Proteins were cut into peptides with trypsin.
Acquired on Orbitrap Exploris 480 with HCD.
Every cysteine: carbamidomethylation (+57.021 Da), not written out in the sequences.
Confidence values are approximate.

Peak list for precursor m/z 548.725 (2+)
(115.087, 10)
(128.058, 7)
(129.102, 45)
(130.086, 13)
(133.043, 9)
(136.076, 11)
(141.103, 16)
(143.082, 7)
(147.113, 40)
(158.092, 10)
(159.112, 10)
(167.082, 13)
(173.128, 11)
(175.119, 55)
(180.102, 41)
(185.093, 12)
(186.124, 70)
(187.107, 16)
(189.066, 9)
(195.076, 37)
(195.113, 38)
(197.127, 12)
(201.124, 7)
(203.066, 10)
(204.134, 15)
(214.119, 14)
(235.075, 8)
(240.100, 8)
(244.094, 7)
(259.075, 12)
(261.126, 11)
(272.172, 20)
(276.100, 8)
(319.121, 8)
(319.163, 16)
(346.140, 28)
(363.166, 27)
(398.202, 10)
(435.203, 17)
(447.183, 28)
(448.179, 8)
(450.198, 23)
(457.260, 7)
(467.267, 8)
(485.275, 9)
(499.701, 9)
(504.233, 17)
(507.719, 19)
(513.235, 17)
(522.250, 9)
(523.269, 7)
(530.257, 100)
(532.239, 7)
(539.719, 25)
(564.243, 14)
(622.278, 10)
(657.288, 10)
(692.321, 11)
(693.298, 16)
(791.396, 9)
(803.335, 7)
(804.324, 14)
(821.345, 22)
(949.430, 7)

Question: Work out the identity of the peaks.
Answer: y1 +R 175.12; y3 +ME 435.20; y4 +E 564.24; y5 +E 693.30; y6 +Q 821.35; b2 +QM(ox) 276.10; y1-NH3 158.09; y6-H2O 803.34; y6-NH3 804.32; b2-NH3 259.08; parent-H2O(2+) 539.72

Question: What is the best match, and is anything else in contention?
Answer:
- QM(ox)QEEMER | 0.99

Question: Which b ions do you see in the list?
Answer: b2.

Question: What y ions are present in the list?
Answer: y1, y3, y4, y5 and y6.

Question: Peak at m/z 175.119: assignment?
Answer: The signal at m/z 175.119 is annotated y1: the last residue (R), charge 1+.

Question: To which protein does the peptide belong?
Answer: Moesin/ezrin/radixin homolog 1 (A0A8R1WN82), residues 349 to 356 (not unique: other genes encoding it, 1).